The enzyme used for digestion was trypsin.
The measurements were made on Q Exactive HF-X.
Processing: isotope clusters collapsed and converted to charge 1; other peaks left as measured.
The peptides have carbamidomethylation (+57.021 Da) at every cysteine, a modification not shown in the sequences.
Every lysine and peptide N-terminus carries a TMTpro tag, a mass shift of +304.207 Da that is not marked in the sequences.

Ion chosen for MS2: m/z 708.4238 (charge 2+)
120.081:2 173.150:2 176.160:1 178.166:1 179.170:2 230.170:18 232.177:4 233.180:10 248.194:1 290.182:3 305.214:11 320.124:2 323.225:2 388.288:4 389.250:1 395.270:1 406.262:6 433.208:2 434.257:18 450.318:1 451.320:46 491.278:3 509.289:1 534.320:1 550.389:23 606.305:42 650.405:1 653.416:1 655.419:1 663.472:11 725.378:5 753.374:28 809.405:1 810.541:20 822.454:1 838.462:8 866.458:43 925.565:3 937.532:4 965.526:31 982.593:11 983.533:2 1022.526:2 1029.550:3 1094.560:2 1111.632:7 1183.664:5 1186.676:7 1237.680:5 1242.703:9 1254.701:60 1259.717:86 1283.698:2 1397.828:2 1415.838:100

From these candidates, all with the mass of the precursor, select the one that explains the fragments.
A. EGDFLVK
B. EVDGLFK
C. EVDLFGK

Result: A, EGDFLVK. For the b and y ions, the match counts are 12 for A, 4 for B and 5 for C.

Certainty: 99%
What each peak is: {"120.08": "F immonium", "305.21": "whole tag", "320.12": "int GDF", "406.26": "a(1)", "433.21": "int GDFL", "434.26": "b(1)", "451.32": "y(1)", "491.28": "b(2)", "550.39": "y(2)", "606.31": "b(3)", "663.47": "y(3)", "725.38": "a(4)", "753.37": "b(4)", "810.54": "y(4)", "838.46": "a(5)", "866.46": "b(5)", "925.57": "y(5)", "937.53": "a(6)", "965.53": "b(6)", "982.59": "y(6)", "1415.84": "parent"}